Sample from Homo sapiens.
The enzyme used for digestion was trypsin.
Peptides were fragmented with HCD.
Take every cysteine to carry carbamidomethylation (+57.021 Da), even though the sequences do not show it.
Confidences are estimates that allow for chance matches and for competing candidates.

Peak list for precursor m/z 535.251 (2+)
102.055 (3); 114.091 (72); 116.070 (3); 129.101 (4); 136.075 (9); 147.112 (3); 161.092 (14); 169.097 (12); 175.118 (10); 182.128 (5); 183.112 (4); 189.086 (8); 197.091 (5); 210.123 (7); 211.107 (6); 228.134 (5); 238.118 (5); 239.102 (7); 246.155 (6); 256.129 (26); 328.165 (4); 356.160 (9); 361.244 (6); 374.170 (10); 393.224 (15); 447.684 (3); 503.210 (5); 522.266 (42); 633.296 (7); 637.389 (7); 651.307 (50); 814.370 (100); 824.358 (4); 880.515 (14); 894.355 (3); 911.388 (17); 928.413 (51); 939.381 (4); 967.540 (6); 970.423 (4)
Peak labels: y1 = 175.118, y2 = 246.155, y3 = 393.224, y4 = 522.266, y5 = 651.307, y6 = 814.370, y7 = 928.413, b2 = 256.129, y5-H2O = 633.296, y7-NH3 = 911.388, b2-H2O = 238.118, b2-NH3 = 239.102, a1 = 114.091, a2 = 228.134, imm E = 102.055, imm Y = 136.075
Rank 1: (ac)-VNYEEFAR
Probability correct: 0.99
PTMs: acetylation on the N-terminus
Backbone bonds with an ion: 7 of 7
Protein's organism: Homo sapiens
Measured neutral mass: 1068.487 Da
Order not shown by the fragments: none